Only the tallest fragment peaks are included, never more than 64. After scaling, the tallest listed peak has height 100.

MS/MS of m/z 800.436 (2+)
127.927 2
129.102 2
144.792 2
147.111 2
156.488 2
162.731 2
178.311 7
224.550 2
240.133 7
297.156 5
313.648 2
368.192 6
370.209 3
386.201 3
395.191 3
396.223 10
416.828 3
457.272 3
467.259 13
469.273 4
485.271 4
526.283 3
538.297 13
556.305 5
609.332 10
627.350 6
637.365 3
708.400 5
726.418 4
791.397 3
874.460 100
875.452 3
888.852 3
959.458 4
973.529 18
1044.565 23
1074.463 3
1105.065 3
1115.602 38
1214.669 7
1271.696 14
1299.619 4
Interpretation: ASVAGVAAVPGANTTSVK 90%
Mods: none
Elemental formula: C68H118N20O24
Matched intensity: 79%
Cleavages seen: 7 of 17
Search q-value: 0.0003
Source protein: BY PROTMAP: gi|472587622|gb|EMS25118.1| kinesin family member 4/7/21/27 [Rhodosporidium toruloides NP11] gi|647398671|emb|CDR42794.1| RHTO0S07e04192g1_1 [Rhodosporidium toruloides] (FGENESH: predicted gene_7.112, A0A0K3CKY8)
Organism: Rhodotorula toruloides
Observed mass: 1598.857 Da
Identified fragments: y1-H2O at 129.10, y1 at 147.11, b3-H2O at 240.13, b5-H2O at 368.19, b5 at 386.20, a6 at 457.27, b6-H2O at 467.26, b6 at 485.27, b7-H2O at 538.30, b7 at 556.31, b8-H2O at 609.33, b8 at 627.35, b9-H2O at 708.40, b9 at 726.42, y9 at 874.46, y10 at 973.53, y11 at 1044.57, y12 at 1115.60, y13 at 1214.67, y14 at 1271.70

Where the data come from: The study's record names Yarrowia lipolytica and Rhodotorula toruloides. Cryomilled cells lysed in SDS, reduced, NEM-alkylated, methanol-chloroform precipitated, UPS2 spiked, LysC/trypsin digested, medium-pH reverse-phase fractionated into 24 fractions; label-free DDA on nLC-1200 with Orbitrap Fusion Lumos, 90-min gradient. Conditions of this sample: strain: IFO0880; material: cells; method: label-free data-dependent acquisition, Orbitrap Fusion Lumos. Proteolysis was carried out with trypsin. Fragmentation technique: HCD.